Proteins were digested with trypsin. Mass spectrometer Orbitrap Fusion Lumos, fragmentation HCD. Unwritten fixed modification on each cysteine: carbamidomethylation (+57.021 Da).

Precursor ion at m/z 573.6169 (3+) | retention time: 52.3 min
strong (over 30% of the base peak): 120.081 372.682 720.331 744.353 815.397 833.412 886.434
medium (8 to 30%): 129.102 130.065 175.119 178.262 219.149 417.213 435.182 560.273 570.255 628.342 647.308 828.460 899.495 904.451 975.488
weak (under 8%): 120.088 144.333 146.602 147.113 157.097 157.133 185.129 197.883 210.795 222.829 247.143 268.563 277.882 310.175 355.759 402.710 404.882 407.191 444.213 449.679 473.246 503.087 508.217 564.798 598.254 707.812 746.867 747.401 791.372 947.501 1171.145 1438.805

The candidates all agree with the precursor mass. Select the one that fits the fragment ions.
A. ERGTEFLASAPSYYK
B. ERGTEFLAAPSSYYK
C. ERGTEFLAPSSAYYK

B, peptide ERGTEFLAAPSSYYK. b and y ions matched to peaks: 11 for A, 15 for B and 10 for C.

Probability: 0.99
Interpreted peaks: {"y1+": 147.113, "y2+": 310.175, "y3+": 473.246, "y4+": 560.273, "y5+": 647.308, "y6+": 744.353, "y6++": 372.682, "y7+": 815.397, "y8+": 886.434, "b4+": 444.213, "b6+": 720.331, "b7+": 833.412, "b7++": 417.213, "b8+": 904.451, "b9+": 975.488, "y1-H2O+": 129.102, "y10-H2O++": 564.798, "int(LA-CO)": 157.133, "int(LA)": 185.129, "int(PSSYY)": 598.254, "F immonium": 120.081}